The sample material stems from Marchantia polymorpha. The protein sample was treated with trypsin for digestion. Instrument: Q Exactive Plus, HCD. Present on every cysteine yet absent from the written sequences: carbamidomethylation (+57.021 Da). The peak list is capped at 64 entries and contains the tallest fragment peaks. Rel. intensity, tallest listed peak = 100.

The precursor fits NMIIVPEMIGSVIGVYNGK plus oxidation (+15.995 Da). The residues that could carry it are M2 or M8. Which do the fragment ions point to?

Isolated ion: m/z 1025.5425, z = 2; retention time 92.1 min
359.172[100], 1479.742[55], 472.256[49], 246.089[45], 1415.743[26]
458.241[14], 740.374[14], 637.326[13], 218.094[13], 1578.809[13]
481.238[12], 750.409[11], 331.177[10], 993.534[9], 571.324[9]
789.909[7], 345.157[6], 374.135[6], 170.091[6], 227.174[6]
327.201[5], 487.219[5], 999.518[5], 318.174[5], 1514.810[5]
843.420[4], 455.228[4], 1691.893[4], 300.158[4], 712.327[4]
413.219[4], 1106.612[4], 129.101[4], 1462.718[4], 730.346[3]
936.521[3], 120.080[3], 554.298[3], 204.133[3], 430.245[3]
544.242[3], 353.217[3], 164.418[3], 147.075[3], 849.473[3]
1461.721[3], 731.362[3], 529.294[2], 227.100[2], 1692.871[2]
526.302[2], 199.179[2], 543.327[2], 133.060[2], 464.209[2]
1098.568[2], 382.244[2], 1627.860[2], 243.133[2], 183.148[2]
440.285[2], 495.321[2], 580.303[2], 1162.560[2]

The modification lies on M8, hence NMIIVPEM[Oxidation]IGSVIGVYNGK. On the basis of b3 at 359.172, b4 at 472.256 and y14 at 1479.742, the site that fits is M8, not M2.

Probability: 0.99
Assigned peaks: 204.133 -> y2; 318.174 -> y3; 481.238 -> y4; 580.303 -> y5; 637.326 -> y6; 750.409 -> y7; 849.473 -> y8; 993.534 -> y10; 1106.612 -> y11; 1479.742 -> y14; 740.374 -> y14 2+; 1578.809 -> y15; 789.909 -> y15 2+; 1691.893 -> y16; 246.089 -> b2; 359.172 -> b3; 472.256 -> b4; 571.324 -> b5; 129.101 -> y1-H2O; 464.209 -> y4-NH3; 1415.743 -> y14-CH4SO; 1461.721 -> y14-H2O; 1462.718 -> y14-NH3; 731.362 -> y14-H2O 2+; 1514.810 -> y15-CH4SO; 455.228 -> b4-NH3; 554.298 -> b5-NH3; 218.094 -> a2; 331.177 -> a3; 543.327 -> a5; 199.179 -> internal II-CO; 227.100 -> internal PE; 227.174 -> internal II; 374.135 -> internal PEM[Oxidation]; 487.219 -> internal PEM[Oxidation]I; 544.242 -> internal PEM[Oxidation]IG